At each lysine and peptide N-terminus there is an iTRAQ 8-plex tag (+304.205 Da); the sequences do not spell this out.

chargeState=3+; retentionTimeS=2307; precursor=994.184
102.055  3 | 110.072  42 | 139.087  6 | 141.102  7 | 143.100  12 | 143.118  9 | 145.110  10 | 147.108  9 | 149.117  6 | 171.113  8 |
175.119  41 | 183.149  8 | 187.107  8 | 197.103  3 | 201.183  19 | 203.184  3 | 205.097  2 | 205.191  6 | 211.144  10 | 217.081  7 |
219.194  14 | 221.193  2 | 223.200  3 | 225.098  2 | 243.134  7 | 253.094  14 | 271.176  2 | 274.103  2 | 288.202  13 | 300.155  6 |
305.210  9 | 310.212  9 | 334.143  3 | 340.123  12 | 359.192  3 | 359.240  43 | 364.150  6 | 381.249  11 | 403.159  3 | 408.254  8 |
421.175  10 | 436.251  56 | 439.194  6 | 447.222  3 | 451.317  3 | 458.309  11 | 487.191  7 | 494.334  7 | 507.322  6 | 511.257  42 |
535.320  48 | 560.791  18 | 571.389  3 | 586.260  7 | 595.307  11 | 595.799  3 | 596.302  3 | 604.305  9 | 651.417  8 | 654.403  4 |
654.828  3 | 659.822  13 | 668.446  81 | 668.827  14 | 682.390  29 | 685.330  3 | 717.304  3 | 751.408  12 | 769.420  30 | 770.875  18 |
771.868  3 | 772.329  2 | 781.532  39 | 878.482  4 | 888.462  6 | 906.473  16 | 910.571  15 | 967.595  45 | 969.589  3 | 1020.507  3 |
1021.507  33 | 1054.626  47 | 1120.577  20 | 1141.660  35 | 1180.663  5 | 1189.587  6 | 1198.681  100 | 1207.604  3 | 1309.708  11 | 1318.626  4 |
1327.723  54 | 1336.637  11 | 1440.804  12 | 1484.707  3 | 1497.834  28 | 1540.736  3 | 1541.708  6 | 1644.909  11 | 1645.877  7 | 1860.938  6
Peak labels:
175.119 y1 +R
288.202 y2 +I
359.240 y3 +A
458.309 y4 +V
571.389 y5 +L
668.446 y6 +P
781.532 y7 +L
910.571 y8 +E
967.595 y9 +G
1054.626 y10 +S
1141.660 y11 +S
1198.681 y12 +G
1327.723 y13 +E
1440.804 y14 +L
1497.834 y15 +G
1644.909 y16 +F
436.251 b1 +M
535.320 b2 +V
682.390 b3 +F
769.420 b4 +S
906.473 b5 +H
1021.507 b6 +D
511.257 b6 2+
1120.577 b7 +V
560.791 b7 2+
1207.604 b8 +S
604.305 b8 2+
1336.637 b9 +E
668.827 b9 2+
1540.736 b11 +FG
770.875 b11 2+
271.176 y2-NH3
651.417 y6-NH3
1180.663 y12-H2O
1309.708 y13-H2O
751.408 b4-H2O
888.462 b5-H2O
1189.587 b8-H2O
595.307 b8-H2O 2+
1318.626 b9-H2O
659.822 b9-H2O 2+
408.254 a1
507.322 a2
654.403 a3
878.482 a5
143.118 internal-GL-CO
171.113 internal-GL
183.149 internal-LP-CO
187.107 internal-VS
197.103 internal-SH-CO
205.097 internal-FG
211.144 internal-LP
217.081 internal-SE
225.098 internal-SH
243.134 internal-LE
253.094 internal-HD
274.103 internal-EGS
300.155 internal-GLE
310.212 internal-PLV
340.123 internal-SHD
364.150 internal-SEF
381.249 internal-PLVA
439.194 internal-SHDV
447.222 internal-EFGL
487.191 internal-FSHD
494.334 internal-PLVAI
102.055 Imm-E
110.072 Imm-H
305.210 whole tag
Top hit: MVFSHDVSEFGLEGSSGELPLVAIR - high
Monoisotopic mass: 2979.5319 Da | Share of listed intensity explained: 88% | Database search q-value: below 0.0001 | From protein: Protein disulfide-isomerase (A0A3Q1H9U4) | Taxon: Acanthochromis polyacanthus | Order not shown by the fragments: none

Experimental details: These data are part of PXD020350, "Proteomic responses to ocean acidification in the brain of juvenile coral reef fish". This sample is of Acanthochromis polyacanthus origin. Whole brain proteins from AllPrep flow-through, acetone precipitated, urea lysis, trypsin digestion, Sep-Pak desalting, iTRAQ 8-plex labelling of pooled samples, SCX fractionation into 15 fractions, nanoLC-MS/MS on Q Exactive HF, positive mode, top-10 HCD, three technical replicates. Sample details: material: whole brain; time: juvenile, 5 weeks old; extract: protein, tryptic peptides, SCX fractionated; mixed channels: control and elevated CO2 (short-term, long-term, inter-generational) for sensitive and tolerant parental phenotypes. Peptides were generated by digestion with trypsin. Run on Q Exactive HF.